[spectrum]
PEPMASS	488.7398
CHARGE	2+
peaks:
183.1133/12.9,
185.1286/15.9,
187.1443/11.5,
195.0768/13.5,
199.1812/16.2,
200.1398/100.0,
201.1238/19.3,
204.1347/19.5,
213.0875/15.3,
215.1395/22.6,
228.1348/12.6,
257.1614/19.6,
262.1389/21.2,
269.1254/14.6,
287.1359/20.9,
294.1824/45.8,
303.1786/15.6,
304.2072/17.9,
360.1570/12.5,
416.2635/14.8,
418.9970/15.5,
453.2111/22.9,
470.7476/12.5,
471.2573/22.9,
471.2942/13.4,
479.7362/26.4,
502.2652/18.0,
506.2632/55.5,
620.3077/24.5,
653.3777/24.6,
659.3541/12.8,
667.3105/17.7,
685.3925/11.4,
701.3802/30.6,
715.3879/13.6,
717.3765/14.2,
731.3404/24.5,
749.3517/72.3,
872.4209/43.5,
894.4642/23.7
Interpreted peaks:
294.1824,y2 +FK
506.2632,y4 +PD
620.3077,y5 +N
749.3517,y6 +E
228.1348,b2 +NI
731.3404,y6-H2O
453.2111,b4-H2O
200.1398,a2
479.7362,precursor-H2O²⁺
213.0875,int(PD)
360.1570,int(PDF)
Likeliest peptide: NIENPDFK
Match probability: 0.99
Modifications: none
Calculated monoisotopic mass: 975.4662 Da
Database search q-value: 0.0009
Observed mass: 975.465 Da
Order not fixed by the main ion series: N1-I2, P5-D6, F7-K8

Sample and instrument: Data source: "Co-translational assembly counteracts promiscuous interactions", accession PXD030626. Species sampled: Saccharomyces cerevisiae. Recorded for this sample: material: affinity pull-down eluate. Digested with trypsin. The mass spectrometer was Orbitrap Fusion Lumos. Where isotope peaks gave a fragment's charge, it was converted to its singly charged m/z.